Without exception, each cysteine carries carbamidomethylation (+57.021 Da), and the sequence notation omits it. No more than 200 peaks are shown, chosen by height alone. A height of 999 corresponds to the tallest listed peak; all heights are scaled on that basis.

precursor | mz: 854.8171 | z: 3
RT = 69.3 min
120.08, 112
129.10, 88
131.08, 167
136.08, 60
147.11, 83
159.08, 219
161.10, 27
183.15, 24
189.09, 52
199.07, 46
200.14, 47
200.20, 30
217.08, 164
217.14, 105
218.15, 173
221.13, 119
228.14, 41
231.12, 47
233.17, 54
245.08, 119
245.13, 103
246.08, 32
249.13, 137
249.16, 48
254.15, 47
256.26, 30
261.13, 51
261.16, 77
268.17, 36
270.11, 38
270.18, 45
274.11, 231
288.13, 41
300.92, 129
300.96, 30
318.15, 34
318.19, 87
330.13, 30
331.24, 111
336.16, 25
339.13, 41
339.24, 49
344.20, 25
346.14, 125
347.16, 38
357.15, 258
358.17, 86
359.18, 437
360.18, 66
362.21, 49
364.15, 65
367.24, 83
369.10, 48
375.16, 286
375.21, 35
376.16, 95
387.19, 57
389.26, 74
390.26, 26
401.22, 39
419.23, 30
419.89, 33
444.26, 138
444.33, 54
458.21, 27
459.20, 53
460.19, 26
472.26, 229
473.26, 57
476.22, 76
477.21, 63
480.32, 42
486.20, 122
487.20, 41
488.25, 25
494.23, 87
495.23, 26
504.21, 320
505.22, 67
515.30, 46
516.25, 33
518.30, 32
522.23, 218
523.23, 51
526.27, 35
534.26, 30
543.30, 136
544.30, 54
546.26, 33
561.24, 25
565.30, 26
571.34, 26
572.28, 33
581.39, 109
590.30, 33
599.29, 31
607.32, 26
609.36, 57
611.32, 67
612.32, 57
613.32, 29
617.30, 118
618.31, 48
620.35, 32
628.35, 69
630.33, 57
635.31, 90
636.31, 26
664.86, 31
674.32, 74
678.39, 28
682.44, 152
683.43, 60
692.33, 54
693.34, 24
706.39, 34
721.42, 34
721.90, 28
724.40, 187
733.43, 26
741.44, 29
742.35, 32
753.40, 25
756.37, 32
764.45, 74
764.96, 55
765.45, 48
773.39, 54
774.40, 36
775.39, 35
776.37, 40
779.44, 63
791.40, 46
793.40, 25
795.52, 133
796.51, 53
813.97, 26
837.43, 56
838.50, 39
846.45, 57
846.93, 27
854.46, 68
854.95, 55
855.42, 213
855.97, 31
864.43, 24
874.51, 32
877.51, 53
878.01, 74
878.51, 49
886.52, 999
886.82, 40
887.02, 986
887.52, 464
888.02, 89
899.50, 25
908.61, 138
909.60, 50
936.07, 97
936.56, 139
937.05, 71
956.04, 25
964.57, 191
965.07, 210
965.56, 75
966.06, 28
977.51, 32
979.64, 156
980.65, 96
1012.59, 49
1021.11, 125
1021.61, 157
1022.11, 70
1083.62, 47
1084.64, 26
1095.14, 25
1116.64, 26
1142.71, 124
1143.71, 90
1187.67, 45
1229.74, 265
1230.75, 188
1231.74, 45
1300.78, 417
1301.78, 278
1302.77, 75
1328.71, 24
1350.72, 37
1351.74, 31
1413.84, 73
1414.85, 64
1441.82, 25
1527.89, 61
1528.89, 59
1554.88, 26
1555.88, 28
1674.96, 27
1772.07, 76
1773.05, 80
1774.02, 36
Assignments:
  147.11 y1 +K
  218.15 y2 +A
  331.24 y3 +I
  444.33 y4 +L
  581.39 y5 +H
  682.44 y6 +T
  795.52 y7 +L
  908.61 y8 +L
  979.64 y9 +A
  1142.71 y10 +Y
  1229.74 y11 +S
  1300.78 y12 +A
  764.45 y14++ +NI
  1674.96 y15 +F
  886.52 y16++ +P
  964.57 y18++ +GV
  1021.11 y19++ +L
  159.08 b2 +SA
  274.11 b3 +D
  375.16 b4 +T
  522.23 b5 +F
  635.31 b6 +L
  692.33 b7 +G
  791.40 b8 +V
  129.10 y1-H2O
  200.14 y2-H2O
  389.26 y7-H2O++
  877.51 y16-H2O++
  878.01 y16-NH3++
  1012.59 y19-NH3++
  357.15 b4-H2O
  504.21 b5-H2O
  617.30 b6-H2O
  674.32 b7-H2O
  773.39 b8-H2O
  131.08 a2
  494.23 a5
  607.32 a6
  189.09 int DT-CO
  199.07 int DT-H2O
  217.08 int DT
  217.14 int PF-CO
  221.13 int TF-CO
  228.14 int NI
  231.12 int TF-H2O
  233.17 int FL-CO
  245.13 int PF
  249.13 int TF
  254.15 int GVP
  261.16 int FL
  270.18 int LGV
  318.19 int FLG
  344.20 int VPF
  346.14 int DTF-H2O
  359.18 int PFN
  362.21 int TFL
  364.15 int DTF
  367.24 int LGVP
  375.21 int FNI
  401.22 int GVPF
  419.23 int TFLG
  472.26 int PFNI
  543.30 int PFNIA
  630.33 int PFNIAS
  120.08 Imm-F
  136.08 Imm-Y
  360.18 int PFN M+1
  376.16 b4 M+1
  473.26 int PFNI M+1
  495.23 a5 M+1
  505.22 b5-H2O M+1
  523.23 b5 M+1
  544.30 int PFNIA M+1
  618.31 b6-H2O M+1
  636.31 b6 M+1
  764.96 y14++ M+1
  765.45 y14++ M+2
  774.40 b8-H2O M+1
  878.51 y16-NH3++ M+1
  887.02 y16++ M+1
  887.52 y16++ M+2
  888.02 y16++ M+3
  909.60 y8 M+1
  965.07 y18++ M+1
  980.65 y9 M+1
  1021.61 y19++ M+1
  1022.11 y19++ M+2
  1143.71 y10 M+1
  1230.75 y11 M+1
  1301.78 y12 M+1
Top hit: SADTFLGVPFNIASYALLTHLIAK
How sure: 99%
Modifications: none
Molecular formula: C121H188N28O33
Bonds covered: 21 of 23
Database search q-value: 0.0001

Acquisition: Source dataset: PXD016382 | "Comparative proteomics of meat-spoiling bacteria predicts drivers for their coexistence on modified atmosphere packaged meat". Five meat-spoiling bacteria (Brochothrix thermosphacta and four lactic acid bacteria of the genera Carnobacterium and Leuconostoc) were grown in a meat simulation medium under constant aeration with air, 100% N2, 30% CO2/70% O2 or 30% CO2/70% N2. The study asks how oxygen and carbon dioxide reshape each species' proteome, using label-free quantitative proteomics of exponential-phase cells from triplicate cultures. The sample: material: bacterial cells; medium: meat simulation medium; time: exponential growth phase. enzyme=trypsin. Note that the data were acquired on Q Exactive HF-X with HCD fragmentation.